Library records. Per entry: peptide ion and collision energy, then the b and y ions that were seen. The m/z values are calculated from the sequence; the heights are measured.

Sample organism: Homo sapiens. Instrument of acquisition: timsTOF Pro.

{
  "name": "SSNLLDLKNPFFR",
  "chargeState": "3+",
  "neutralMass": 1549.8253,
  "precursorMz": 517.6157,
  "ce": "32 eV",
  "x": [402.198, 469.256, 518.782, 566.309, 630.309, 631.866, 680.352, 688.888, 808.446, 921.531, 1036.557],
  "height": [422, 303, 873, 799, 340, 999, 659, 562, 400, 718, 303],
  "assignment": ["b4", "y3", "y8^2", "y4", "b6", "y10^2", "y5", "y11^2", "y6", "y7", "y8"]
}

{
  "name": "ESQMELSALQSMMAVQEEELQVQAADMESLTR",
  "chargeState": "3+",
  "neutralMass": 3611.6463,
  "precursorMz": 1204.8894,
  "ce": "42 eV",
  "x": [276.167, 389.251, 476.283, 561.266, 605.224, 605.325, 610.801, 718.308, 731.372, 736.366, 805.340, 851.393, 876.377, 922.430, 988.965, 989.461, 993.467, 1038.499, 1074.018, 1121.526, 1139.538, 1205.058, 1220.594, 1312.604, 1369.146, 1404.664, 1461.737],
  "height": [798, 636, 556, 378, 427, 161, 548, 459, 540, 684, 620, 234, 515, 596, 532, 781, 451, 483, 378, 435, 395, 596, 322, 620, 612, 999, 338],
  "assignment": ["y2", "y3", "y4", "y10^2", "b5", "y5", "y11^2", "b6", "y13^2", "y6", "b7", "y7", "b8", "y8", "y17^2", "b9", "y9", "y18^2", "y19^2", "y10", "y20^2", "y21^2", "y11", "y23^2", "y24^2", "y25^2", "y13"]
}

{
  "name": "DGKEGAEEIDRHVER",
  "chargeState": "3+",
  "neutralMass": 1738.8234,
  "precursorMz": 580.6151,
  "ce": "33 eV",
  "x": [301.151, 430.193, 527.275, 540.289, 627.315, 655.826, 687.294, 696.390, 720.347],
  "height": [176, 272, 214, 196, 313, 902, 183, 148, 999],
  "assignment": ["b3", "b4", "y8^2", "y4", "y10^2", "y11^2", "b7", "y5", "y12^2"]
}

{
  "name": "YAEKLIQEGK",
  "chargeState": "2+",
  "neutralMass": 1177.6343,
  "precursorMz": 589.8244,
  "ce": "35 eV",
  "x": [333.177, 364.150, 461.235, 492.245, 574.320, 605.329, 687.404, 718.413, 815.499, 846.472, 944.541, 1015.578],
  "height": [780, 999, 647, 609, 580, 638, 628, 466, 105, 514, 989, 400],
  "assignment": ["y3", "b3", "y4", "b4", "y5", "b5", "y6", "b6", "y7", "b7", "y8", "y9"]
}

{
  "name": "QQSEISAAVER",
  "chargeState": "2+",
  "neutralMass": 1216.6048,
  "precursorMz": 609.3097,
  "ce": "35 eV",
  "x": [257.124, 304.162, 474.267, 545.304, 632.336, 673.315, 745.420, 874.463, 961.495],
  "height": [318, 226, 254, 332, 999, 244, 198, 99, 784],
  "assignment": ["b2", "y2", "y4", "y5", "y6", "b6", "y7", "y8", "y9"]
}